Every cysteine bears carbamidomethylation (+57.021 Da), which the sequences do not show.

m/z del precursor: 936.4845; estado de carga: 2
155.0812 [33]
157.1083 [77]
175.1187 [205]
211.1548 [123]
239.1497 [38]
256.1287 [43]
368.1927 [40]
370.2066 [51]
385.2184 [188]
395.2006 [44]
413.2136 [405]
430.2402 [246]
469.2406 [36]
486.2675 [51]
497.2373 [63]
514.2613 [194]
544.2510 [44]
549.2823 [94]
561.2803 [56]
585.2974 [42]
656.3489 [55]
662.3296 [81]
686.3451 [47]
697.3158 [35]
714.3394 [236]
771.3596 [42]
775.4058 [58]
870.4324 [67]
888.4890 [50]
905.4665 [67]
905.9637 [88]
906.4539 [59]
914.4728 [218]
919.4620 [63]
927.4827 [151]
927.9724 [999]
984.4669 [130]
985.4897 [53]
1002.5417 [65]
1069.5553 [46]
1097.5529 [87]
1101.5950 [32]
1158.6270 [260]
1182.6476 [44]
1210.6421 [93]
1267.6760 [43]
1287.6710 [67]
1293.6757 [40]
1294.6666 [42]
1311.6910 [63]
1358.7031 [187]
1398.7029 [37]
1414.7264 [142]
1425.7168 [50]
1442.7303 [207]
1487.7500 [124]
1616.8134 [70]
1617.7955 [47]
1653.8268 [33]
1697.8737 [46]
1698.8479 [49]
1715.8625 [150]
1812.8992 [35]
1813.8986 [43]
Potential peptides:
* RVEEAEGVNLITMPGTR, 0.99
Molecular formula: C78H134N24O27S; Error: -1.4 ppm; Share of listed intensity explained: 83%; Cleavages seen: 13 of 16; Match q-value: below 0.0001; Species: Ruegeria pomeroyi
Peak identities:
927.9724: precursor-NH3^2+
413.2136: y4-NH3
1158.6270: y11
430.2402: y4
714.3394: b6
1442.7303: b13
175.1187: y1
514.2613: b4
385.2184: b3
1358.7031: y13
927.4827: precursor-H2O^2+
1715.8625: y16
1414.7264: a13
984.4669: b9
1487.7500: y14
549.2823: b10^2+
1210.6421: b11
1097.5529: b10
662.3296: y6
157.1083: y1-H2O
870.4324: b8
1287.6710: y12
1002.5417: y9
497.2373: b4-NH3
1311.6910: b12
775.4058: y7
561.2803: y5
656.3489: b12^2+
486.2675: a4
888.4890: y8
1425.7168: b13-NH3
1698.8479: y16-NH3
686.3451: a6
1069.5553: a10
544.2510: y5-NH3
1182.6476: a11
256.1287: internal PGT
1294.6666: b12-NH3
771.3596: b7
585.2974: b5
368.1927: b3-NH3
1293.6757: b12-H2O
239.1497: b2-NH3
697.3158: b6-NH3
155.0812: internal PG
1101.5950: y10

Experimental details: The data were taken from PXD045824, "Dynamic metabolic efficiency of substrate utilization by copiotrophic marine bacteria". The study covers Alteromonas macleodii and Ruegeria pomeroyi DSS-3. Protein cleavage by trypsin. Instrument used: Orbitrap Fusion.